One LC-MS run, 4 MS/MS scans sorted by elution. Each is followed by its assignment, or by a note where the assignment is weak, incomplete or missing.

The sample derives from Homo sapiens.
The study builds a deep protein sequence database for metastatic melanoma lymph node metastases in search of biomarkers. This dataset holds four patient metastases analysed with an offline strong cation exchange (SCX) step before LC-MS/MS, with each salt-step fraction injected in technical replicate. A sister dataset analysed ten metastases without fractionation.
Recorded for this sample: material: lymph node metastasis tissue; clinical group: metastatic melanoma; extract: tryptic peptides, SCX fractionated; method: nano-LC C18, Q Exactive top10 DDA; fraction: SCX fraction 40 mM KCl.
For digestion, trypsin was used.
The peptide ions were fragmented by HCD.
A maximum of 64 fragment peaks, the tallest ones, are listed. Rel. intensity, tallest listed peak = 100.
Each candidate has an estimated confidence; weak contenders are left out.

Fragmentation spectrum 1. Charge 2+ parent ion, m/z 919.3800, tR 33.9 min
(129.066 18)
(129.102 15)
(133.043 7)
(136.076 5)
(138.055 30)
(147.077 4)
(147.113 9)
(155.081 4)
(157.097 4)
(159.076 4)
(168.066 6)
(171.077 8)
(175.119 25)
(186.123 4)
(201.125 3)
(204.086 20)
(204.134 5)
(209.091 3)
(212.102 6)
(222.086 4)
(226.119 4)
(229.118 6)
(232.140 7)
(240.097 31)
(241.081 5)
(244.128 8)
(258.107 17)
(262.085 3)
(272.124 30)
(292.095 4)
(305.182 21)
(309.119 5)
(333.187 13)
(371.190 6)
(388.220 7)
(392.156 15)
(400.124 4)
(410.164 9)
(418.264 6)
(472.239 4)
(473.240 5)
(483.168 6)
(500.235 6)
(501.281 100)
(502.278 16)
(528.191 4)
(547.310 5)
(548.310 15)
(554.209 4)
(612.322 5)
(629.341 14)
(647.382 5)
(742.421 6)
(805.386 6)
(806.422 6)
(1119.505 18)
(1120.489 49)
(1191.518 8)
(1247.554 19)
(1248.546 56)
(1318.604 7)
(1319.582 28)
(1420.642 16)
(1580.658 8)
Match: EQC(+57.02)TAGAGC(+57.02)C(+57.02)LQ(+0.98)PATGR (prob. 99%)
Backbone bonds with an ion: 10 of 16; From protein: Tenascin (TNC, P24821); Precursor neutral mass: 1836.745 Da
Matched peaks:
mz,ion
129.066,internal AG
133.043,Imm-C(cam)
159.076,internal TG
175.119,y1
232.140,y2
240.097,b2-H2O
241.081,b2-NH3
258.107,b2
262.085,internal C(+57.02)T
333.187,y3
400.124,b3-H2O
501.281,y5
1120.489,y10
1191.518,y11
1248.546,y12
1319.582,y13
1420.642,y14
1580.658,y15

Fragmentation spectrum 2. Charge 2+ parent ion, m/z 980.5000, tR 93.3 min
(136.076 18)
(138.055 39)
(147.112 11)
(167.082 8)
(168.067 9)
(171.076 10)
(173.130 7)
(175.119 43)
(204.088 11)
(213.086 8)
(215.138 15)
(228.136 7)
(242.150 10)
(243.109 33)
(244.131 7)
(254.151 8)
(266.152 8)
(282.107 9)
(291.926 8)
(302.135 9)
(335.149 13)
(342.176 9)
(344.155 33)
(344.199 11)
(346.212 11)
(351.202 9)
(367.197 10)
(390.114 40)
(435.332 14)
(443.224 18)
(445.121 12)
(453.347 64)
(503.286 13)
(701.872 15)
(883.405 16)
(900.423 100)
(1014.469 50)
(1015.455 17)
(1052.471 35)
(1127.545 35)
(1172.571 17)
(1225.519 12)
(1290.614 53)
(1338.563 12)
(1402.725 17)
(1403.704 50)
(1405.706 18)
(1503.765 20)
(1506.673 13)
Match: ITN(+0.98)QVIYLNPPIEEC(+57.02)R (prob. 65%); alternatively ITNQ(+0.98)VIYLNPPIEEC(+57.02)R (prob. 25%); alternatively ITNQVIYLNPPIEEC(+57.02)R at M+1 (prob. 10%)
From protein: Cytoplasmic dynein 1 heavy chain 1 (DYNC1H1, Q14204); Precursor neutral mass: 1958.985 Da
Matched peaks under the best match:
mz,ion
136.076,Imm-Y
175.119,y1
215.138,b2
335.149,y2
883.405,y7-NH3
900.423,y7
1014.469,y8
1127.545,y9
1290.614,y10
1403.704,y11

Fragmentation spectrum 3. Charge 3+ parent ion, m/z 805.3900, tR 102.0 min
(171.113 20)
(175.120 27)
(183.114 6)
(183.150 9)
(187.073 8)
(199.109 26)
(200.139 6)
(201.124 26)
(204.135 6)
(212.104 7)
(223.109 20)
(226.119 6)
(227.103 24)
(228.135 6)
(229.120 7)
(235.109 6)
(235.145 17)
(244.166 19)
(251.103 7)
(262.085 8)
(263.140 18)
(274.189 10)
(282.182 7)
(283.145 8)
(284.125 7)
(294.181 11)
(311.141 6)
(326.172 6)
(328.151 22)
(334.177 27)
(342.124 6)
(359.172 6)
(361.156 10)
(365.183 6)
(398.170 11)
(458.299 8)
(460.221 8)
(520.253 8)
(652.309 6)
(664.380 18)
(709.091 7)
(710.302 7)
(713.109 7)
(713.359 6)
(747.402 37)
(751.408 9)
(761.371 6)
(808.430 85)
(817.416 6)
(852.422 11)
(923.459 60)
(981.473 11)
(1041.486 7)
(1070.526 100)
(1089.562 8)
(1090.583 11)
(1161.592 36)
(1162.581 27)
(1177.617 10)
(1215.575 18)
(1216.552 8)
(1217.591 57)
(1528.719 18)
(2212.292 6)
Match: LAFTQSRAASYFFDGSGYAVVR at M+1 (prob. 50%); alternatively LAFTQ(+0.98)SRAASYFFDGSGYAVVR (prob. 40%)
From protein: Laminin subunit alpha-4 (LAMA4, Q16363); Precursor neutral mass: 2413.148 Da (M+1 peak)
Matched peaks under the best match:
mz,ion
175.120,y1
274.189,y2
334.177,internal YAV
398.170,internal SYF
664.380,y6
751.408,y7
808.430,y8
923.459,y9
1041.486,y19 2+
1070.526,y10
1217.591,y11

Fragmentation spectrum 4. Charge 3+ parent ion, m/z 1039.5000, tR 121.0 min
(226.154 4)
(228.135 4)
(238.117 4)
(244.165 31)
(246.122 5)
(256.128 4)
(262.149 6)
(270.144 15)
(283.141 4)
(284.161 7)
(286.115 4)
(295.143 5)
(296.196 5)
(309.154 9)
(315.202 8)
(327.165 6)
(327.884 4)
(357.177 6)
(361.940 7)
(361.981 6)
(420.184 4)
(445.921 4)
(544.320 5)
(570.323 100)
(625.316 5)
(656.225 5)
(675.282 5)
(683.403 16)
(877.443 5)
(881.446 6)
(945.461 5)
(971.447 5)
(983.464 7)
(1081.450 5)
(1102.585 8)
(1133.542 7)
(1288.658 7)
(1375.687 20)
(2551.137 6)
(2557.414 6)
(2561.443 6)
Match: VTISC(+57.02)SGSSSNIGNNYVSWYQQLPGTAPK at M+1 (prob. 75%); alternatively VTISC(+57.02)SGSSSN(+0.98)IGNNYVSWYQQLPGTAPK (prob. 10%)
From protein: Immunoglobulin lambda variable 1-51 (IGLV1-51, P01701); Precursor neutral mass: 3115.478 Da (M+1 peak)
Matched peaks under the best match:
mz,ion
226.154,y2-H2O
228.135,y5-H2O 2+
238.117,internal PGT-H2O
244.165,y2
256.128,internal PGT
270.144,internal TAP
286.115,internal GNN
296.196,b3-H2O
315.202,y3
327.165,internal PGTA
420.184,internal YQQ
570.323,y6
683.403,y7
1102.585,y10
1288.658,y11
1375.687,y12